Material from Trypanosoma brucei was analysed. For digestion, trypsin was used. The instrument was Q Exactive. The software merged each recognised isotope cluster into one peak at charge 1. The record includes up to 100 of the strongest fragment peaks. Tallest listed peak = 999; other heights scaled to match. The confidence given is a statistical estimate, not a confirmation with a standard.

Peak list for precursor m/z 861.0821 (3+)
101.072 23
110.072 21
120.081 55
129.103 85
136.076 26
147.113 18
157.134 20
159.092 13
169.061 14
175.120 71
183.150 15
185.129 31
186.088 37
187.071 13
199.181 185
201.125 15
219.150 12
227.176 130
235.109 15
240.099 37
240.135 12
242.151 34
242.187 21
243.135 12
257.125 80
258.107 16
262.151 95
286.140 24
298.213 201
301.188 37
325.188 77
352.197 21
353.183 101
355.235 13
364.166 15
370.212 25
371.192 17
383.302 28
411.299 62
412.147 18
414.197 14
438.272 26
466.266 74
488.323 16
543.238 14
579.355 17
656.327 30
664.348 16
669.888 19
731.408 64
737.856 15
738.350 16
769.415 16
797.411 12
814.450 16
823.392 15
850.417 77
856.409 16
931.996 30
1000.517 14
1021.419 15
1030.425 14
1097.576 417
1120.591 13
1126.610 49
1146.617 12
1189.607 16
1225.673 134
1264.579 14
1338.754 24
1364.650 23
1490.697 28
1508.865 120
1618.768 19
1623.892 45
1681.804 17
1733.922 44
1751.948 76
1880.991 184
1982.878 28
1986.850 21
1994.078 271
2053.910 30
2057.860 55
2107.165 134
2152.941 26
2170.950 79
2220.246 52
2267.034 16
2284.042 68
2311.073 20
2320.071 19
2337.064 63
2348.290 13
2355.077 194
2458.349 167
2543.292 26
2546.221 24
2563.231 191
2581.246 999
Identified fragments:
* 175.12 = y1 +R
* 262.15 = y2 +S
* 664.35 = y6
* 850.42 = y8 +GE
* 1364.65 = y13
* 1986.85 = y18
* 2057.86 = y19 +A
* 2170.95 = y20 +L
* 2284.04 = y21 +L
* 2355.08 = y22 +A
* 823.39 = y23^3+ +I
* 227.18 = b2 +LI
* 298.21 = b3 +A
* 411.30 = b4 +L
* 1490.70 = b14
* 1618.77 = b15 +Q
* 2152.94 = y20-H2O
* 2267.03 = y21-NH3
* 2337.06 = y22-H2O
* 199.18 = a2
* 383.30 = a4
* 2581.25 = precursor
* 353.18 = int(EQL-H2O)
* 371.19 = int(EQL)
* 101.07 = imm Q
* 110.07 = imm H
* 120.08 = imm F
Call: LIALLANGEFHSGEQLGETLGMSR, carrying a calcium ion in place of two protons (+37.947 Da) at an undetermined site
Probability: 0.90
Other possibilities: none
Source protein: Bifunctional ligase/repressor BirA (birA, P06709) | Location: 10-33 | Observed mass: 2580.224 Da